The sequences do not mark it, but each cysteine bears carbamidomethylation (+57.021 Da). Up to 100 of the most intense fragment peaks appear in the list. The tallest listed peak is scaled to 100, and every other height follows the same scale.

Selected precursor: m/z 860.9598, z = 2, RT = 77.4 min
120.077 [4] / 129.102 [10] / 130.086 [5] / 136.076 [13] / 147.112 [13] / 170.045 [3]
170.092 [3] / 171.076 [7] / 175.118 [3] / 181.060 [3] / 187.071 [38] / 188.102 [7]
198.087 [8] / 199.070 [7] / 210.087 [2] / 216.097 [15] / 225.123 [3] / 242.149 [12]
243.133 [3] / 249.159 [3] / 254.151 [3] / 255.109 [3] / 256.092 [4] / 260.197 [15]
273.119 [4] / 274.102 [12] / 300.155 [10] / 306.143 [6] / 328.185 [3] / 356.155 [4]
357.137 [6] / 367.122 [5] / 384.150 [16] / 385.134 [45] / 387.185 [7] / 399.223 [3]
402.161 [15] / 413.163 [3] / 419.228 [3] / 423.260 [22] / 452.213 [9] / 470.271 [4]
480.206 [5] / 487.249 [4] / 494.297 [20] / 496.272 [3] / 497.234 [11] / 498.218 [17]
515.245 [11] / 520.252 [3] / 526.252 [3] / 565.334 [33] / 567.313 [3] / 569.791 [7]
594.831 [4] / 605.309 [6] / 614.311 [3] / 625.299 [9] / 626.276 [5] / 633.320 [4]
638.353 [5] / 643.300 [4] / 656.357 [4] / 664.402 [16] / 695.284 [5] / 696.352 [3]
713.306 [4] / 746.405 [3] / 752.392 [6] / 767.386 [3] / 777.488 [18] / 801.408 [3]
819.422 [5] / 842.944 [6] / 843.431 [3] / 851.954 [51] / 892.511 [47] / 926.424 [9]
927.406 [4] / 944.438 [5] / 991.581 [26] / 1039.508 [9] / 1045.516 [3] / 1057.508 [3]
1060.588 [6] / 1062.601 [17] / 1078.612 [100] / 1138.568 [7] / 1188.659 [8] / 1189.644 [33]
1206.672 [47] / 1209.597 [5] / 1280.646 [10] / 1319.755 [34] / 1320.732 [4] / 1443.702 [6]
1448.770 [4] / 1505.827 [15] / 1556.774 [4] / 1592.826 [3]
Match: QSGELQSVDLVAAYLK, 99%
Formula: C76H125N19O26; Monoisotopic mass: 1719.9043 Da; Precursor error: +0.4 ppm; Intensity explained: 82%; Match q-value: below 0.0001; From protein: Amidase domain-containing protein (SMACR_07005, A0A8S8ZT19); Protein positions: 97-112; Precursor neutral mass: 1719.905 Da; Peptide ends: one end was not made by the enzyme
Fragment matches:
147.112	y(1) +K
260.197	y(2) +L
423.260	y(3) +Y
494.297	y(4) +A
565.334	y(5) +A
664.402	y(6) +V
777.488	y(7) +L
892.511	y(8) +D
991.581	y(9) +V
1078.612	y(10) +S
1206.672	y(11) +Q
1319.755	y(12) +L
1505.827	y(14) +GE
216.097	b(2) +QS
273.119	b(3) +G
402.161	b(4) +E
515.245	b(5) +L
643.300	b(6) +Q
944.438	b(9) +SVD
1057.508	b(10) +L
129.102	y(1)-H2O
130.086	y(1)-NH3
1188.659	y(11)-H2O
1189.644	y(11)-NH3
594.831	y(11)-H2O 2+
198.087	b(2)-H2O
199.070	b(2)-NH3
255.109	b(3)-H2O
256.092	b(3)-NH3
384.150	b(4)-H2O
385.134	b(4)-NH3
497.234	b(5)-H2O
498.218	b(5)-NH3
625.299	b(6)-H2O
626.276	b(6)-NH3
713.306	b(7)-NH3
926.424	b(9)-H2O
927.406	b(9)-NH3
1039.508	b(10)-H2O
1138.568	b(11)-H2O
1280.646	b(13)-H2O
1443.702	b(14)-H2O
188.102	a(2)
487.249	a(5)
851.954	precursor-H2O 2+
187.071	int. GE
225.123	int. EL-H2O
242.149	int. LQ
243.133	int. EL
274.102	int. SGE
300.155	int. GEL
306.143	int. AAY
328.185	int. VDL
387.185	int. SGEL
399.223	int. DLVA
419.228	int. AAYL
136.076	immonium Y

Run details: The biological source of the sample is Sordaria macrospora. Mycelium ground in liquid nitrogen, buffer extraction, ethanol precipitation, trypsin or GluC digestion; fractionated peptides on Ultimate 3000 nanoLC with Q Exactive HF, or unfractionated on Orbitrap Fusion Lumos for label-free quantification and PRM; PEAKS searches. The sample: strain: R19027 (wild type); genotype: wild type; genome: PRJNA391581; material: mycelium; time: 7 days; medium: BMM liquid medium; method: trypsin digestion, pH 8. enzyme=trypsin.